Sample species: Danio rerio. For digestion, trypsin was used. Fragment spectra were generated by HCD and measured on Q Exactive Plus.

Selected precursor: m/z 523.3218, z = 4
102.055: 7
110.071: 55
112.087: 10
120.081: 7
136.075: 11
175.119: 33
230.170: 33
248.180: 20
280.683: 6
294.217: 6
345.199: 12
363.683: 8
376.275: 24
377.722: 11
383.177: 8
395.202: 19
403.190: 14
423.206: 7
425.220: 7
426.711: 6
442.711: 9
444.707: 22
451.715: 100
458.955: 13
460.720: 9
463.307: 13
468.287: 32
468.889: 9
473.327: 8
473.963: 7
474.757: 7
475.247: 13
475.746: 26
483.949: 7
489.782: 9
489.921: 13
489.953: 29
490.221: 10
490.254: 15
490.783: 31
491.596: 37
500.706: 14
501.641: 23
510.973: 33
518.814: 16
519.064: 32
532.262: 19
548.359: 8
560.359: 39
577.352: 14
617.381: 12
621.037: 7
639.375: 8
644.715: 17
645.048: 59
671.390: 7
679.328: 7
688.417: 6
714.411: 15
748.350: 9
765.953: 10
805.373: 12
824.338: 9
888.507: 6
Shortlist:
#1 (tmt)-K(tmt)AEK(tmt)EEQPSK(tmt): confident, 99%
Modifications: a TMT 6/10/11-plex tag on the N-terminus, a TMT 6/10/11-plex tag on K1, a TMT 6/10/11-plex tag on K4 and a TMT 6/10/11-plex tag on K10
Elemental formula: C81[13C]16H164N18[15N]4O27
Calculated monoisotopic mass: 2089.2554 Da
Precursor error: +1.3 ppm
Matched intensity: 24%
Backbone bonds with an ion: 5 of 9
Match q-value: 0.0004
Neutral mass: 2089.258 Da
Stretches of unproven order: A2-E6
Peak assignments: 560.359 -> y3 | 510.973 -> b7^3+ | 230.170 -> intact tag | 519.064 -> precursor-NH3^4+ | 468.287 -> b6^3+ | 376.275 -> y1 | 518.814 -> precursor-H2O^4+ | 463.307 -> y2 | 765.953 -> b7^2+ | 671.390 -> y4-NH3 | 102.055 -> E immonium | 294.217 -> b1^2+ | 280.683 -> y3^2+ | 688.417 -> y4